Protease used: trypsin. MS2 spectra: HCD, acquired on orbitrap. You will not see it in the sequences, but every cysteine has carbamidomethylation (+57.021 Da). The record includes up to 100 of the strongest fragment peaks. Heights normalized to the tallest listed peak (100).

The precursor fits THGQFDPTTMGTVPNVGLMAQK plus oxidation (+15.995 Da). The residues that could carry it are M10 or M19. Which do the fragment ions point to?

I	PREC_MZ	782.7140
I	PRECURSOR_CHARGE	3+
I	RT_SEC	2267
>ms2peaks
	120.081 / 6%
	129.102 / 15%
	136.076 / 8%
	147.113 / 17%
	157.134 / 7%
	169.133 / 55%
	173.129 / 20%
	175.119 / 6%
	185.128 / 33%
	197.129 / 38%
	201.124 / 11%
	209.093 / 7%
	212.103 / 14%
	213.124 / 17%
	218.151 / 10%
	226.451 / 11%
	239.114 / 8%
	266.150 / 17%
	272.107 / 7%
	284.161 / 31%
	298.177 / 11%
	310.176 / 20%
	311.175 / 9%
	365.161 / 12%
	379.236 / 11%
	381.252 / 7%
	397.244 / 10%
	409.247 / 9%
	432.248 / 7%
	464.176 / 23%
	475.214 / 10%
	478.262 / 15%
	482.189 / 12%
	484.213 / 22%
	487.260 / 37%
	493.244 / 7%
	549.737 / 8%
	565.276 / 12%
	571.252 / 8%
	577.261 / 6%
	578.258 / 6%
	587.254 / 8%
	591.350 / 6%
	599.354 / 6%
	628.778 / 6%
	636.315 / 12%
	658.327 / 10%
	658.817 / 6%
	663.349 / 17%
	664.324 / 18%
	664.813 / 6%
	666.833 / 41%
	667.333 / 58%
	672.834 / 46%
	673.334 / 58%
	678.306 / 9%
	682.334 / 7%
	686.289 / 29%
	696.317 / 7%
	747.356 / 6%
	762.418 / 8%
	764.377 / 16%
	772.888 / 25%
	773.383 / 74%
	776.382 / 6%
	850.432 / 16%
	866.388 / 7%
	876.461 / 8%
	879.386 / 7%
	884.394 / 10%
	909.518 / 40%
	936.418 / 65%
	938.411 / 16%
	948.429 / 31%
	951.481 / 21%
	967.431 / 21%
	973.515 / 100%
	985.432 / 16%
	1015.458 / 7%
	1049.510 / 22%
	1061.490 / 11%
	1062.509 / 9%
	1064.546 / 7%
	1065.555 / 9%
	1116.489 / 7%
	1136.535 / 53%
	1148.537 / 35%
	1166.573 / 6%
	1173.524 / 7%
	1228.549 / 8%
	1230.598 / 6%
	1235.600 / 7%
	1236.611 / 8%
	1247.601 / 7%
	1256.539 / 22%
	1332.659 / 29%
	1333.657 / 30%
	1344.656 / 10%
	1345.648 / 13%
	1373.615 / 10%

Localized to M19: THGQFDPTTMGTVPNVGLM(+15.99)AQK. A modification at M19 accounts for y9(2+) at 487.260, y6 at 663.349 and y9 at 973.515, whereas one at M10 does not.

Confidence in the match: firm, 98%
Explained peaks:
973.515	y9
673.334	y13-NH3(2+) 13C
672.834	y13-NH3(2+)
909.518	y9-CH4SO
487.260	y9(2+)
686.289	b6
1256.539	b12-H2O
484.213	b9-H2O(2+)
967.431	b9-H2O
147.113	y1
663.349	y6
985.432	b9
129.102	y1-H2O
1345.648	y13-NH3 13C
298.177	internal-TVP
1373.615	b13
884.394	b8
1344.656	y13-NH3
678.306	b13-H2O(2+)
587.254	b11(2+)
239.114	b2
549.737	b10-H2O(2+)
762.418	y7
876.461	y8
493.244	y4
599.354	y6-CH4SO
120.081	immonium F
628.778	b12-H2O(2+)